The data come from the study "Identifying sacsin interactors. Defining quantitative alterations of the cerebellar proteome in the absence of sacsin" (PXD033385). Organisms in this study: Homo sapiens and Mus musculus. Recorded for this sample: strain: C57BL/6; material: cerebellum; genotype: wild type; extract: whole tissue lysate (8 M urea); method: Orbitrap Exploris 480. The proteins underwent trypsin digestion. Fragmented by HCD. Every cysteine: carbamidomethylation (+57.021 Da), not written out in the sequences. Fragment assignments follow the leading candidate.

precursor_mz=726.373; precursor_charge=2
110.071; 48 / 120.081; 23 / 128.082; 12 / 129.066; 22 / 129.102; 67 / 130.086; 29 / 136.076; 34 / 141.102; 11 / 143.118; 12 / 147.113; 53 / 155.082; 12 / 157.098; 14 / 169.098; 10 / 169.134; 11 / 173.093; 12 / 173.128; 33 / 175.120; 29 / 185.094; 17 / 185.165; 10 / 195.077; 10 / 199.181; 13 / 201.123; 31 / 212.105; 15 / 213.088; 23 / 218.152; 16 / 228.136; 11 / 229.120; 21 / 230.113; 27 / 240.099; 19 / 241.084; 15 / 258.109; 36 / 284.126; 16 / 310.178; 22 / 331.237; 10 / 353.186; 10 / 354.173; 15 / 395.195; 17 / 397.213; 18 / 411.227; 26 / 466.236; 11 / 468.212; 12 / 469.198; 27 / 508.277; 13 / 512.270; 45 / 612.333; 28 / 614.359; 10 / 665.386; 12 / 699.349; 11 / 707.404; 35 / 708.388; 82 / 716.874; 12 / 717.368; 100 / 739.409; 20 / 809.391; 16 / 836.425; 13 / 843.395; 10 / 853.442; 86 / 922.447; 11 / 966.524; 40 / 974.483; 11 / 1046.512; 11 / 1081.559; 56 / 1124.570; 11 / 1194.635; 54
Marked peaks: 129.10: y1-H2O, 130.09: y1-NH3, 136.08: Y immonium, 147.11: y1, 201.12: int LD-CO, 228.14: int IN, 229.12: int LD, 230.11: a2, 240.10: b2-H2O, 241.08: b2-NH3, 258.11: b2, 310.18: y2, 353.19: b3-H2O, 411.23: y3, 468.21: b4-H2O, 469.20: b4-NH3, 512.27: y4, 717.37: prec-H2O++, 739.41: y6, 809.39: b7-H2O, 836.43: y7-NH3, 853.44: y7, 922.45: b8-H2O, 966.52: y8, 1081.56: y9, 1124.57: b10-H2O, 1194.64: y10
Shortlist:
1. QELDINNITTYK - confident
PTMs: none; Molecular formula: C63H102N16O23; Calculated monoisotopic mass: 1450.7304 Da; Intensity explained: 57%; Bonds covered: 9 of 11; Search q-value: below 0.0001; Protein: Calbindin (Calb1, P12658); Taxon: Mus musculus